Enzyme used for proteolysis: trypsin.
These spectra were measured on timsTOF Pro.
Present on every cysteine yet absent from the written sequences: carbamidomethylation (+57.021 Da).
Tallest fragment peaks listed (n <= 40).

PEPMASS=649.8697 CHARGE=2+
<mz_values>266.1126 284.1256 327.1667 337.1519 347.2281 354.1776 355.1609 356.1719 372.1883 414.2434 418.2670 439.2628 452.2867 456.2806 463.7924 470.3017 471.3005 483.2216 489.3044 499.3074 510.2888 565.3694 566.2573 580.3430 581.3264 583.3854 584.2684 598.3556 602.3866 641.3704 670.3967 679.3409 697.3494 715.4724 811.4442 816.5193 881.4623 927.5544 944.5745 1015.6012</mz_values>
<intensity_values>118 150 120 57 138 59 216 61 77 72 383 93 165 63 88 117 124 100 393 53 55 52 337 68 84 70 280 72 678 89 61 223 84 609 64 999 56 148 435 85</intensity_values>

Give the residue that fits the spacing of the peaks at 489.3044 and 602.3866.
Between the peaks lies a gap of 113.0822, matching leucine or isoleucine (L/I), for which the residue mass is 113.0841.

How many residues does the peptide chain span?
13 residues in total.

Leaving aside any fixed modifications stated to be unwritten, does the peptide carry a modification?
Yes - cyclisation to pyroglutamate on the N-terminus.

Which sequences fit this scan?
[-17.0265]-QTAAQTILAALSK [high, 99%]

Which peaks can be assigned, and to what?
266.11 b3-H2O; 284.13 b3; 327.17 a4; 337.15 b4-H2O; 347.23 y3; 355.16 b4; 372.19 internal-TAAQ; 418.27 y4; 456.28 internal-QTIL; 463.79 y9-H2O^2; 471.30 y5-H2O; 483.22 b5; 489.30 y5; 499.31 y10-H2O^2; 566.26 b6-H2O; 584.27 b6; 602.39 y6; 679.34 b7-H2O; 697.35 b7; 715.47 y7; 816.52 y8; 881.46 b9; 927.55 y9-NH3; 944.57 y9; 1015.60 y10

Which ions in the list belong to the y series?
y3, y4, y5, y6, y7, y8, y9 and y10.